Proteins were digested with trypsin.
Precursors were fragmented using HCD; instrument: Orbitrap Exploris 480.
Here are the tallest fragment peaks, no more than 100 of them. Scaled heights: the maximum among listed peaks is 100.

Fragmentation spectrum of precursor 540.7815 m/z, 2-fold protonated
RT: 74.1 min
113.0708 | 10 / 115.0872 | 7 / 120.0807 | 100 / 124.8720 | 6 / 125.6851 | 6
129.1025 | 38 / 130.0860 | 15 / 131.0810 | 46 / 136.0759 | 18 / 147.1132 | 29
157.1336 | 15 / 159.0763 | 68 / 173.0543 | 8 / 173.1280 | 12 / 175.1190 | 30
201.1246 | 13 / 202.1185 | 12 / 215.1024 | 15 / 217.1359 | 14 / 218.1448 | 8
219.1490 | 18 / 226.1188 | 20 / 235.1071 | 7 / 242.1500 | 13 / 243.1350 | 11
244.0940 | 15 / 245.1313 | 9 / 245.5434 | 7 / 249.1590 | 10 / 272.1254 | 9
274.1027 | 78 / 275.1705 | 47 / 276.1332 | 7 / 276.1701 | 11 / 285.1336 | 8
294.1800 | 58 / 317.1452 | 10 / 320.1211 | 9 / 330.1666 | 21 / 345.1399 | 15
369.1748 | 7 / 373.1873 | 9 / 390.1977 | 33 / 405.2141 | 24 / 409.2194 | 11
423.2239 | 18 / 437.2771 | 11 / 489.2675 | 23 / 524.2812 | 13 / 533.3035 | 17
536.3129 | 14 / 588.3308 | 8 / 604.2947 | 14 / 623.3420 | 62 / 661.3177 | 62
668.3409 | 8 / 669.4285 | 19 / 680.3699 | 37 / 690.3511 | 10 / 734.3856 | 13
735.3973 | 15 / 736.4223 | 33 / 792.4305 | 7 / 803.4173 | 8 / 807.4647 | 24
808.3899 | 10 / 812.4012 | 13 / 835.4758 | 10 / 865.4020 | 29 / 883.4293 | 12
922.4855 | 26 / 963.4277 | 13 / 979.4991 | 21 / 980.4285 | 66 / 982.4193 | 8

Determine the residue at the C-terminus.
Lysine, written K.

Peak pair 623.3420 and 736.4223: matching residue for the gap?
Observed 113.0803, residue mass 113.0841, matched to leucine or isoleucine (L/I).

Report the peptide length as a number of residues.
10 residues long.

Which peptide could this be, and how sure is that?
TGDALSLEFK (0.99)

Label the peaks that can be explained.
mz,ion
120.0807,imm F
274.1027,b3
159.0763,b2
623.3420,y5
294.1800,y2
131.0810,a2
129.1025,y1-18
736.4223,y6
147.1132,y1
922.4855,y8
405.2141,y3-18
807.4647,y7
330.1666,int(SLE)
979.4991,y9
423.2239,y3
345.1399,b4
244.0940,int(GDA)
130.0860,y1-17
536.3129,y4
201.1246,int(LS)
173.1280,int(LS-28)
243.1350,int(LE)
276.1701,y2-18
317.1452,a4
173.0543,int(GD)